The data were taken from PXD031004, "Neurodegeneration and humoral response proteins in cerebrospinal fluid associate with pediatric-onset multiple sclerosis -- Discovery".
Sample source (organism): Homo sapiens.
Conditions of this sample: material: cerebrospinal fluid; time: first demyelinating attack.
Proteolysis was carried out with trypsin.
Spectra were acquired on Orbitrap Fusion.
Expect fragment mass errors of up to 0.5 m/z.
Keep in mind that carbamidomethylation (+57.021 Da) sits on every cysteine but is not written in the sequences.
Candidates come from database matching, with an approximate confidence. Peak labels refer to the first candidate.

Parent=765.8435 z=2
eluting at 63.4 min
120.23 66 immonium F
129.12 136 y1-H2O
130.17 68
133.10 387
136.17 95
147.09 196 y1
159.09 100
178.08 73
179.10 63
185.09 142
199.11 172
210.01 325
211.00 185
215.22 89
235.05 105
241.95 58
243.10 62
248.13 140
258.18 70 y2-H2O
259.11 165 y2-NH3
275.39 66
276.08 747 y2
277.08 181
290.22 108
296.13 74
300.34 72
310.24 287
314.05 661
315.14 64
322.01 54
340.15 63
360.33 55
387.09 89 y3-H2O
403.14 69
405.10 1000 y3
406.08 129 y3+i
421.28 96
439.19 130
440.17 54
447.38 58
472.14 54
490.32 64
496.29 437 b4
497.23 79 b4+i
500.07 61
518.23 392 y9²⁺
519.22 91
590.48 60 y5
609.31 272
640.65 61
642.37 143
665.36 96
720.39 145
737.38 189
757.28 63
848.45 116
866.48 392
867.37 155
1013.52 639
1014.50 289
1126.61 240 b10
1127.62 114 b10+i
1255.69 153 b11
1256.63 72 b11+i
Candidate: HENDNAFLANEEK
Match probability: 0.98
Molecular formula: C64H95N19O25
Calculated monoisotopic mass: 1529.6746 Da
Mass error: -1.4 ppm
Explained intensity: 37%
Cleavages seen: 5 of 12
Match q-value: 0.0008
Protein's organism: Homo sapiens
Measured neutral mass: 1529.672 Da
Order not fixed by the main ion series: H1-D4, N5-L8, A9-N10